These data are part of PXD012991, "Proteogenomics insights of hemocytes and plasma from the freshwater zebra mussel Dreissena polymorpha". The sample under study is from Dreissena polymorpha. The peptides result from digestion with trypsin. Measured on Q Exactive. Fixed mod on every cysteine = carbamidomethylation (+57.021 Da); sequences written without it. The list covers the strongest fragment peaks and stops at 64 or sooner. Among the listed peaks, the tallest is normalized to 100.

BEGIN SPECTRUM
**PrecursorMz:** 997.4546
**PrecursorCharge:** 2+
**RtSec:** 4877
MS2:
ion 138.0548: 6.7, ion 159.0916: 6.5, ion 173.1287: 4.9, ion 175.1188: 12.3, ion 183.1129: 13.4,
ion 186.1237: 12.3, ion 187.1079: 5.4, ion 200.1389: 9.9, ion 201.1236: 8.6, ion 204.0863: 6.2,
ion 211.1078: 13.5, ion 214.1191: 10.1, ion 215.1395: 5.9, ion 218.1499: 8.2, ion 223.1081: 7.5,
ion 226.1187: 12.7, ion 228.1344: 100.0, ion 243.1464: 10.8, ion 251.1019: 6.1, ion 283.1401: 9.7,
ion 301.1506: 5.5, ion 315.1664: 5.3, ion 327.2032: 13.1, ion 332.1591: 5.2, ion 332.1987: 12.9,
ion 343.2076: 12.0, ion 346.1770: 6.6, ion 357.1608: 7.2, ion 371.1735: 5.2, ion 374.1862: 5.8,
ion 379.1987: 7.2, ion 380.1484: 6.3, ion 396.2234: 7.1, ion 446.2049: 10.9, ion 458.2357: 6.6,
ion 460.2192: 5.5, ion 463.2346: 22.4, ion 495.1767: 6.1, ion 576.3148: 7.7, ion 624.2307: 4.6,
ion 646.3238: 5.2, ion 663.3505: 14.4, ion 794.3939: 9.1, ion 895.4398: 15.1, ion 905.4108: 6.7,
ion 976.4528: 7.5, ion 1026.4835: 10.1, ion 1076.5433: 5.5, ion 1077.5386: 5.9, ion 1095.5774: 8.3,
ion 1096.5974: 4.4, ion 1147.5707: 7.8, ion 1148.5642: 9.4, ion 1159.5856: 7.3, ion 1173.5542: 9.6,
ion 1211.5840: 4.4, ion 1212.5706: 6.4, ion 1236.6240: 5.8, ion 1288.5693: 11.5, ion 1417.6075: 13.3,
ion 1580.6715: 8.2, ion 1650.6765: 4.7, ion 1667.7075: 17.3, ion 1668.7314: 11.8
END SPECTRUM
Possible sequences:
1. INVSYEDFMTMSIMNKA 99%
Modified residues: none | Error: -2.4 ppm | Cleavages seen: 14 of 16 | Species: Dreissena polymorpha | Measured neutral mass: 1992.895 Da
Peak annotations:
228.13,b2
463.23,y4
1667.71,y14
895.44,y8
663.35,y6
211.11,b2-NH3
1417.61,y12
327.20,b3
332.20,y3
186.12,NV-CO internal
1288.57,y11
446.20,y4-NH3
243.15,NK internal
1026.48,y9
214.12,NV internal
200.14,a2
283.14,NVS-H2O internal
1173.55,y10
794.39,y7
201.12,y2-NH3
1580.67,y13
218.15,y2
576.31,y5
223.11,SY-CO internal
396.22,b4-H2O
380.15,SYE internal
251.10,SY internal
495.18,SYED internal
374.19,MNK internal
301.15,NVS internal
187.11,VS internal
315.17,y3-NH3
646.32,y6-NH3
1650.68,y14-NH3